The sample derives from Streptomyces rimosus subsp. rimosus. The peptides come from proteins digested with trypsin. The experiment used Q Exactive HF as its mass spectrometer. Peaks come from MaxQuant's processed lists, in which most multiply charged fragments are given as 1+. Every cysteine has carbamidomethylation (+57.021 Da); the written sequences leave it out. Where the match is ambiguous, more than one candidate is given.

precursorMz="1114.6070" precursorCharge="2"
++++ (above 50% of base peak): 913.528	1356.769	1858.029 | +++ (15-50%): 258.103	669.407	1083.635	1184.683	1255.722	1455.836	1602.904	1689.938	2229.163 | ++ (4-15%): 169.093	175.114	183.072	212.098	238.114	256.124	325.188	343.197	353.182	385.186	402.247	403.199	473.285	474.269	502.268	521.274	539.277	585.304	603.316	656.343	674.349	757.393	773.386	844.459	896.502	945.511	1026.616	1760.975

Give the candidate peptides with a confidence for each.
EAGLPASFVTATGLPFPVAGAVR
Probability: 99%

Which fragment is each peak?
402.247  y4
473.285  y5
669.407  y7
913.528  y9
1026.616  y10
1083.635  y11
1184.683  y12
1255.722  y13
1356.769  y14
1455.836  y15
1602.904  y16
1689.938  y17
1760.975  y18
1858.029  y19
773.386  b8
896.502  y9-NH3
353.182  b4-H2O
521.274  b6-H2O
325.188  int. PVAG
343.197  int. ATGL
403.199  int. PASF
502.268  int. PASFV
603.316  int. PASFVT

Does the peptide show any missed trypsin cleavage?
None.

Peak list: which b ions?
b8.

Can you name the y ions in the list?
y4, y5, y7, y9, y10, y11, y12, y13, y14, y15, y16, y17, y18 and y19.

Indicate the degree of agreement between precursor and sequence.
Theoretical m/z 1114.6073; mass error -0.3 ppm.